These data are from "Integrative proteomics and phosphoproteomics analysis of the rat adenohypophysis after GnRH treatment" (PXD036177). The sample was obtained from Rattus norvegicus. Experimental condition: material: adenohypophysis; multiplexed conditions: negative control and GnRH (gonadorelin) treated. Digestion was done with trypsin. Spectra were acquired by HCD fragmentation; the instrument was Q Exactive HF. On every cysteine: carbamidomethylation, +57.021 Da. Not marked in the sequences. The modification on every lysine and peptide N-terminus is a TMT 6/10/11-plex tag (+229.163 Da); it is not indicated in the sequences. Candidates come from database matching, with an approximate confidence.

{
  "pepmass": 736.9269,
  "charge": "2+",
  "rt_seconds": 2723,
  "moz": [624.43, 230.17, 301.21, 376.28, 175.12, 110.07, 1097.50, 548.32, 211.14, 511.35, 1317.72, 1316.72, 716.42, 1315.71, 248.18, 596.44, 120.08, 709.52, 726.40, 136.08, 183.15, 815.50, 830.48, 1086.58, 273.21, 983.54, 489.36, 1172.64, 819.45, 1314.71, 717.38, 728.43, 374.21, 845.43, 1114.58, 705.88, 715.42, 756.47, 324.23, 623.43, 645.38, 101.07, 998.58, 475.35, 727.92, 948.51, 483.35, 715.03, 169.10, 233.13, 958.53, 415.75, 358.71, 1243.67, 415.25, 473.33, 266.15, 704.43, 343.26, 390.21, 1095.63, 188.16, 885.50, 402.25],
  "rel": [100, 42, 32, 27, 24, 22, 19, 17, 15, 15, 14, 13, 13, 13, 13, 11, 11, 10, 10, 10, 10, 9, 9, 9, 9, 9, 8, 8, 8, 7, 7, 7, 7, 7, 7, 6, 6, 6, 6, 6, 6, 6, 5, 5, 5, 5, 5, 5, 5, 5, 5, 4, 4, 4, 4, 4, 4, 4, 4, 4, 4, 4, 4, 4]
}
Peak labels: 175.12 y(1)+, 756.47 y(6)+, 885.50 y(7)+, 1172.64 y(9)+, 301.21 b(1)+, 402.25 b(2)+, 717.38 b(4)+, 845.43 b(5)+, 958.53 b(6)+, 1086.58 b(7)+, 273.21 a(1)+, 727.92 parent-H2O++, 101.07 immonium Q, 230.17 whole tag, 728.43 parent-H2O++ 13C
Assignment: ATWEQLQVLR
Estimated confidence: 99%
Formula: C64[13C]4H110N17[15N]O18
Theoretical neutral mass: 1471.8350 Da
Matched intensity: 25%
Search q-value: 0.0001
Neutral mass: 1471.839 Da
Order not fixed by the main ion series: V8-L9